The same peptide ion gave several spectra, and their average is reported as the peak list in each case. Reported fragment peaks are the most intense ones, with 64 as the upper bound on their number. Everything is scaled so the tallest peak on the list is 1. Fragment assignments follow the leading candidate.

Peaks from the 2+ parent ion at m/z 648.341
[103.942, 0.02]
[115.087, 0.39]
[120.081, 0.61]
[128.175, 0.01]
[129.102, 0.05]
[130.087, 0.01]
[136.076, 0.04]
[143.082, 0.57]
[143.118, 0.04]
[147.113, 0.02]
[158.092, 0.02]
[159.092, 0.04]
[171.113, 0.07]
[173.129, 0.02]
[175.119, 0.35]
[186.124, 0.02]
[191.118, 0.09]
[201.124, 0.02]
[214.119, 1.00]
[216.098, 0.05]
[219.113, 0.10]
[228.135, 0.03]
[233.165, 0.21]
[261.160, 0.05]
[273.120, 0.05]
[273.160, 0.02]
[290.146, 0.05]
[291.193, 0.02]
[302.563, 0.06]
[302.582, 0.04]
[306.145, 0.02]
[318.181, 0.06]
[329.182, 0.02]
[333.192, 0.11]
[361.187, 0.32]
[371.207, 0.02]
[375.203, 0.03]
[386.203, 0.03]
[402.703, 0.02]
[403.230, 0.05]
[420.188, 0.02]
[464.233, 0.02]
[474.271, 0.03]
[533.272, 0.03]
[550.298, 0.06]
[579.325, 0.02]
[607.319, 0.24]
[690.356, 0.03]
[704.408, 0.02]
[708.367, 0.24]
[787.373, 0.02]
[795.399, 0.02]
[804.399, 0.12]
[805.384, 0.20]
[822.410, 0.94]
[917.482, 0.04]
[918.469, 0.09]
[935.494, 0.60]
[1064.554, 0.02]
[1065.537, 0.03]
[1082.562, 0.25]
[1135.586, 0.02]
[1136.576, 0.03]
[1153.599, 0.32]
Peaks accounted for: {"y1+": 175.119, "y2+": 290.146, "y3+": 403.230, "y4+": 550.298, "y5+": 607.319, "y6+": 708.367, "y7+": 822.410, "y8+": 935.494, "y9+": 1082.562, "y10+": 1153.599, "b1+": 143.082, "b2+": 214.119, "b3+": 361.187, "b4+": 474.271, "y1-NH3+": 158.092, "y2-NH3+": 273.120, "y3-NH3+": 386.203, "y4-NH3+": 533.272, "y6-H2O+": 690.356, "y7-H2O+": 804.399, "y7-NH3+": 805.384, "y7-H2O++": 402.703, "y8-H2O+": 917.482, "y8-NH3+": 918.469, "y9-H2O+": 1064.554, "y9-NH3+": 1065.537, "y10-H2O+": 1135.586, "y10-NH3+": 1136.576, "a1+": 115.087, "a2+": 186.124, "a3+": 333.192, "internal-AF-CO": 191.118, "internal-NT": 216.098, "internal-AF": 219.113, "internal-IN": 228.135, "internal-FI-CO": 233.165, "internal-FI": 261.160, "internal-TGF": 306.145, "internal-GFL": 318.181, "internal-INT": 329.182, "internal-FIN": 375.203, "internal-NTGF": 420.188, "immonium F": 120.081}
Top hit: (carb)-VAFINTGFLDR (prob. 99%)
Modifications: carbamylation on the N-terminus
Share of listed intensity explained: 93%
Backbone bonds with an ion: 10 of 10
Protein's organism: Escherichia coli

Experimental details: The sample under study is from Escherichia coli. How were the ions fragmented? By HCD.